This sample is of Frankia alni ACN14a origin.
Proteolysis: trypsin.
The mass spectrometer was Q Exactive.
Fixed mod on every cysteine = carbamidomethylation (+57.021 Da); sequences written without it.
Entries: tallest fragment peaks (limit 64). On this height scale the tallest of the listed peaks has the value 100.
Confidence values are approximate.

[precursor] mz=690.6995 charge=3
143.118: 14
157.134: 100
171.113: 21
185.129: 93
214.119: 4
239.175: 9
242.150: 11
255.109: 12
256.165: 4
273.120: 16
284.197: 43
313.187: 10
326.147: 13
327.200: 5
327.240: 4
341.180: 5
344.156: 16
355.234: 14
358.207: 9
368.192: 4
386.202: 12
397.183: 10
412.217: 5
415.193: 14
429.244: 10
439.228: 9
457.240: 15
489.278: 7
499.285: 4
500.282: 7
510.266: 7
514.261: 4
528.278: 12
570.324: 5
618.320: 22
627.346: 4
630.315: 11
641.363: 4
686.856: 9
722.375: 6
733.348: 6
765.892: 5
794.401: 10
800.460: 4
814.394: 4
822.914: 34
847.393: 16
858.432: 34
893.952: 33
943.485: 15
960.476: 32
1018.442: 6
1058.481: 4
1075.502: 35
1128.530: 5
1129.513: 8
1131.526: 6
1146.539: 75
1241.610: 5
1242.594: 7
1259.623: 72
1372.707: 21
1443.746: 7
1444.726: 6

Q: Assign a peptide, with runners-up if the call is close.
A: AIVAAGGSAIIADLNDERGEK, probability 99%

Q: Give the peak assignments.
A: 143.12 = VA-CO internal, 157.13 = a2+, 171.11 = VA internal, 185.13 = b2+, 242.15 = VAA internal, 273.12 = AGGS internal, 284.20 = b3+, 327.24 = a4+, 355.23 = b4+, 415.19 = y7-H2O++, 489.28 = y4+, 618.32 = y5+, 627.35 = b8+, 630.32 = y11++, 686.86 = y12++, 722.38 = y13++, 733.35 = y6+, 765.89 = y14++, 794.40 = y15++, 814.39 = y16-NH3++, 822.91 = y16++, 847.39 = y7+, 858.43 = y17++, 893.95 = y18++, 943.49 = y19++, 960.48 = y8+, 1058.48 = y9-NH3+, 1075.50 = y9+, 1128.53 = y10-H2O+, 1129.51 = y10-NH3+, 1146.54 = y10+, 1241.61 = y11-H2O+, 1242.59 = y11-NH3+, 1259.62 = y11+, 1372.71 = y12+, 1443.75 = y13+

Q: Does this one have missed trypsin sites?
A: The chain stayed uncut after R18, which makes 1.

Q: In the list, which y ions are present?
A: y4, y5, y6, y7, y8, y9, y10, y11, y12, y13, y14, y15, y16, y17, y18 and y19.

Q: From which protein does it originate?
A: 3-hydroxyacyl-CoA dehydrogenase type II (Short-chain type dehydrogenase/reductase) (FRAAL3518, Q0RJZ9), residues 24 to 44.

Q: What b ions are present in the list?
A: b2, b3, b4 and b8.